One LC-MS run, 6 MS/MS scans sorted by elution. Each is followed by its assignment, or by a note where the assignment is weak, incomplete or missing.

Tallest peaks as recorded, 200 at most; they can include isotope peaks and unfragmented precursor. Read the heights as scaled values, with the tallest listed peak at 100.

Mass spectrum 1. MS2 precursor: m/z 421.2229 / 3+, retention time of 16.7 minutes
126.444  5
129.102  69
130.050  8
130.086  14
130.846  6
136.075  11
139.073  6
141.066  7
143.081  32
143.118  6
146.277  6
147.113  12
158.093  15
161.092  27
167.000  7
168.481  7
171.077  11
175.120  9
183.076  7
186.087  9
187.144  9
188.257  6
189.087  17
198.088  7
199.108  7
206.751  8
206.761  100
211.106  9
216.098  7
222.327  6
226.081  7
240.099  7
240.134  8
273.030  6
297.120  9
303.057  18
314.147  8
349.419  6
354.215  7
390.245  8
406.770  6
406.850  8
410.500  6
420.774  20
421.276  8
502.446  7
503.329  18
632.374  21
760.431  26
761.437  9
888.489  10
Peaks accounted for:
y1	147.113
y3	390.245
y4	503.329
y5	632.374
y6	760.431
y7	888.489
b2	189.087
y1-H2O	129.102
y1-NH3	130.086
b2-H2O	171.077
a2	161.092
int NAQ	314.147
y6 isotope	761.437
Best hit: STNAQQELRSK, probability 99%
Matched intensity: 37%
Protein's organism: Homo sapiens
Termini: one end was not made by the enzyme
Stretches of unproven order: S1-T2, N3-A4, R9-S10

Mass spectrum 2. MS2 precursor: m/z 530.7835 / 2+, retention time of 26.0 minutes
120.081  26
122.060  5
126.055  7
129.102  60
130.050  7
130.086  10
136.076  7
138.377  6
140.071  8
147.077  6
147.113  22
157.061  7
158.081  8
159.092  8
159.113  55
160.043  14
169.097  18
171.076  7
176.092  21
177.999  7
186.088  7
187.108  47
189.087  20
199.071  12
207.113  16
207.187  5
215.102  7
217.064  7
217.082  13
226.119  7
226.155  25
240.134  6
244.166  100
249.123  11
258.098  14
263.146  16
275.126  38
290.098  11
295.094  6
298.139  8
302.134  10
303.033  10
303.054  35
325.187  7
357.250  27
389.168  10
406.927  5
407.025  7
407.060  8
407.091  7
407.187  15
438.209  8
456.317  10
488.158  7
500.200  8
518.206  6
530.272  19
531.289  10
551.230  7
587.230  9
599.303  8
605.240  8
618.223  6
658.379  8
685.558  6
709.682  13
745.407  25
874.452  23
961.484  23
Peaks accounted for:
y1	147.113
y2	244.166
y3	357.250
y4	456.317
y6	658.379
y7	745.407
y8	874.452
y9	961.484
b2	187.108
b6	605.240
y1-H2O	129.102
y1-NH3	130.086
y2-H2O	226.155
b2-H2O	169.097
b3-H2O	298.139
b6-H2O	587.230
a2	159.113
int SSD	290.098
int SDV	302.134
int SSDV	389.168
Best hit: VSESSDVLPK, probability 99%
Matched intensity: 49%
Protein's organism: Homo sapiens
Termini: one end was not made by the enzyme
Stretches of unproven order: S5-D6

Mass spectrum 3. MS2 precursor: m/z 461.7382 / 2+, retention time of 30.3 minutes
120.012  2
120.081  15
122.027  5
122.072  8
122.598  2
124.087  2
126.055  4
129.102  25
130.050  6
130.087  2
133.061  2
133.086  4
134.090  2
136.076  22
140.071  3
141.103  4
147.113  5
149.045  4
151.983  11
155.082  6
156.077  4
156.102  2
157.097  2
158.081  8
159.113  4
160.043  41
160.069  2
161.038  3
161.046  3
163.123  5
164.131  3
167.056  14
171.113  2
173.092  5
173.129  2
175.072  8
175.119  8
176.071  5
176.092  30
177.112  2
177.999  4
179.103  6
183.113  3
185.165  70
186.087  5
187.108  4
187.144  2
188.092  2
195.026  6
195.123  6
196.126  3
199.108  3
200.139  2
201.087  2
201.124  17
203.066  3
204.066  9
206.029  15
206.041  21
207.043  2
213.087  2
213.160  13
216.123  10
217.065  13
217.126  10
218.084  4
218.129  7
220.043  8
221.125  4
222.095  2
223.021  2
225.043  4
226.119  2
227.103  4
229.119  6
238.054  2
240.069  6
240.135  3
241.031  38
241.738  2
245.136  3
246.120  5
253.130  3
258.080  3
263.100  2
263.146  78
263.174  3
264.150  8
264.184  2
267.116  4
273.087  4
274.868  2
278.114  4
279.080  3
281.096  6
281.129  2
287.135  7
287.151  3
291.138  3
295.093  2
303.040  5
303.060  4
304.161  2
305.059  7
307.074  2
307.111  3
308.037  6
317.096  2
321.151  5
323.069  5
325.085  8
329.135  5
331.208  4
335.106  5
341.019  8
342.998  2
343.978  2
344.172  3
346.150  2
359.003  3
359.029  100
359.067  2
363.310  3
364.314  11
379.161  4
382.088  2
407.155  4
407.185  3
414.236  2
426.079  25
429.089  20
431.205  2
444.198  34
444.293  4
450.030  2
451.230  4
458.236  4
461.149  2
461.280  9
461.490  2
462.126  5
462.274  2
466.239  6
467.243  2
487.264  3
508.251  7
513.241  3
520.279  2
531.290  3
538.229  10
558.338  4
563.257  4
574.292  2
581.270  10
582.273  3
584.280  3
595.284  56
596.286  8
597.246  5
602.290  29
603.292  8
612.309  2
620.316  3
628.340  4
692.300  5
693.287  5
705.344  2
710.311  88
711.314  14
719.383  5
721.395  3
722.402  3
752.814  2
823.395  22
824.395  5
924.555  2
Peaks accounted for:
y2	304.161
y3	451.230
y4	508.251
y5	595.284
y6	710.311
y7	823.395
b2	213.160
y1-H2O	130.050
y2-NH3	287.135
y6-H2O	692.300
y6-NH3	693.287
a2	185.165
int DSGF	407.155
imm F	120.081
y5 isotope	596.286
y6 isotope	711.314
y7 isotope	824.395
Best hit: VLDSGFRE, probability 99%
Matched intensity: 23%
Protein's organism: Homo sapiens
Termini: one end was not made by the enzyme
Stretches of unproven order: R7-E8

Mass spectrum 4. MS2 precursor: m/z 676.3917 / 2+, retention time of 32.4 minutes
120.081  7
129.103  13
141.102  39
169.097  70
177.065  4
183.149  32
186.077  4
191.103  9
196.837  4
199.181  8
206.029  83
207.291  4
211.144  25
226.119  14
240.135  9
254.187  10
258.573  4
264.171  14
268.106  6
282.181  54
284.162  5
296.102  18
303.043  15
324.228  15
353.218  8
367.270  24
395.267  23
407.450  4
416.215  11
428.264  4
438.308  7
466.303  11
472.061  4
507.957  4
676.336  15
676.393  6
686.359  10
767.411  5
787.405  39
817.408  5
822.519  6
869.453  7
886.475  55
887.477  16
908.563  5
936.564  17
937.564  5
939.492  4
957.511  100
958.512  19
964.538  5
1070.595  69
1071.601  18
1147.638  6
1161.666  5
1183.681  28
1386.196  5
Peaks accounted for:
y2	191.103
y4	416.215
y6	686.359
y7	787.405
y8	886.475
y9	957.511
y10	1070.595
y11	1183.681
b2	169.097
b3	282.181
b4	395.267
b5	466.303
b8	822.519
b9	936.564
b11	1161.666
y8-NH3	869.453
b3-H2O	264.171
a2	141.102
a3	254.187
a4	367.270
a5	438.308
a9	908.563
prec++	676.393
int PI-CO	183.149
int PI	211.144
int PQ	226.119
int PII	324.228
int AVTR	428.264
y8 isotope	887.477
b9 isotope	937.564
y9 isotope	958.512
y10 isotope	1071.601
Best hit: APIIAVTRNPQTA, probability 99%
Matched intensity: 75%
Protein's organism: Homo sapiens
Termini: one end was not made by the enzyme
Stretches of unproven order: A1-P2, P10-Q11, T12-A13

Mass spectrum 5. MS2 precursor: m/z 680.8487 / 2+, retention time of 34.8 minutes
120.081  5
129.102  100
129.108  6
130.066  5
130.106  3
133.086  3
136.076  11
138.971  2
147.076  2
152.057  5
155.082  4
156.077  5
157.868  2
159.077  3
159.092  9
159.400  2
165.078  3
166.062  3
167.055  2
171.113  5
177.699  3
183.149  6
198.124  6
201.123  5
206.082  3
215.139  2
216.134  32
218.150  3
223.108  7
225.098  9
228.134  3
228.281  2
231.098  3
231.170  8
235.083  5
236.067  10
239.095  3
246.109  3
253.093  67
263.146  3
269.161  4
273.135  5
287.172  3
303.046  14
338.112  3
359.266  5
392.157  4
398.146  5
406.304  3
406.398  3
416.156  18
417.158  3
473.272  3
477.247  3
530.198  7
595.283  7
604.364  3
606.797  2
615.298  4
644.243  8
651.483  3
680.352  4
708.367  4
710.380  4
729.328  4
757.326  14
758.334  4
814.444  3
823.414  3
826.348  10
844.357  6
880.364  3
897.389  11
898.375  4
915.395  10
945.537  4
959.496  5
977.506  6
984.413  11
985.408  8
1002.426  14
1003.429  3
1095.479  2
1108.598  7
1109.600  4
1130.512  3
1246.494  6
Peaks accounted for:
y2	231.170
y3	359.266
y6	604.364
y9	945.537
y9++	473.272
y10	1108.598
b2	253.093
b3	416.156
b4	530.198
b5	644.243
b6	757.326
b7	844.357
b8	915.395
b9	1002.426
b10	1130.512
b11++	615.298
b2-H2O	235.083
b3-H2O	398.146
b7-H2O	826.348
b8-H2O	897.389
b8-NH3	898.375
b9-H2O	984.413
a2	225.098
a6	729.328
int SA	159.077
int SK-H2O	198.124
int LS	201.123
int SK	216.134
int NL	228.134
int SAS	246.109
int ASK-H2O	269.161
int ASK	287.172
int YNN	392.157
imm Y	136.076
b3 isotope	417.158
b6 isotope	758.334
b9-H2O isotope	985.408
b9 isotope	1003.429
y10 isotope	1109.600
Best hit: DHYNNLSASKVL, probability 99%
Matched intensity: 53%
Protein's organism: Homo sapiens
Termini: one end was not made by the enzyme
Stretches of unproven order: D1-H2

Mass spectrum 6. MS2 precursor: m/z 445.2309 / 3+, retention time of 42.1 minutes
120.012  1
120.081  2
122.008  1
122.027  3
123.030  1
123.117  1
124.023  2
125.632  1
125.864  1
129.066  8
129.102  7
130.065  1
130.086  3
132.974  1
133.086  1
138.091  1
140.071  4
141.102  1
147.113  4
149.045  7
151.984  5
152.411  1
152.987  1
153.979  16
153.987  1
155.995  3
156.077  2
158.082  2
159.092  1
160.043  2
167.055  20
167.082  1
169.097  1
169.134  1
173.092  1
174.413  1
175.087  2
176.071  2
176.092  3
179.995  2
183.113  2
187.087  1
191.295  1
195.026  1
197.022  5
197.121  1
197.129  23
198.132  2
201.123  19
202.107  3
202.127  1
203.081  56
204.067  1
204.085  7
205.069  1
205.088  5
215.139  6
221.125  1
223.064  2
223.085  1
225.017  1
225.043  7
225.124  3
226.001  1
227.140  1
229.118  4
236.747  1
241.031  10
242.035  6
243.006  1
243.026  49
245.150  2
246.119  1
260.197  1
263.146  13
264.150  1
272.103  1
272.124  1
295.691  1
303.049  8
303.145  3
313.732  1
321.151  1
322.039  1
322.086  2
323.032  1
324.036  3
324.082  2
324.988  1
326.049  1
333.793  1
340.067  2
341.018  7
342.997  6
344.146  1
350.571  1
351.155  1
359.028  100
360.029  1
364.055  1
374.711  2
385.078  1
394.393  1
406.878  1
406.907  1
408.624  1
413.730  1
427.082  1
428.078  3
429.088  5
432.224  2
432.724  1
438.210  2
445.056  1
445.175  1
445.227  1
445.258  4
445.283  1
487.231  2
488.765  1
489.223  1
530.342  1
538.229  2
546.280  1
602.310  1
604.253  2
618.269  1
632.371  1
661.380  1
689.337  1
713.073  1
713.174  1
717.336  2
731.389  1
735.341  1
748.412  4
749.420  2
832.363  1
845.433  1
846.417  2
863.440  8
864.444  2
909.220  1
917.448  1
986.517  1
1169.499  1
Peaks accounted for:
y1	147.113
y2	260.197
y4	530.342
y5	661.380
y6	748.412
y6++	374.711
y7	863.440
y7++	432.224
y8++	488.765
y9++	546.280
y1-H2O	129.102
y1-NH3	130.086
y6-NH3	731.389
y7-H2O	845.433
y7-NH3	846.417
b2-H2O	225.124
a2	215.139
prec+++	445.227
y7++ isotope	432.724
y6 isotope	749.420
y7 isotope	864.444
Best hit: EIDLDSMRNLK, probability 70%

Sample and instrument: The sample was sourced from Homo sapiens. Conditions of this sample: material: organoid conditioned medium; treatment: forskolin; dose: 10 µM; time: 24 h secretion after 5 days differentiation; extract: 10 kDa filtrate, endogenous peptides. enzyme=trypsin. These are HCD spectra acquired on Q Exactive HF.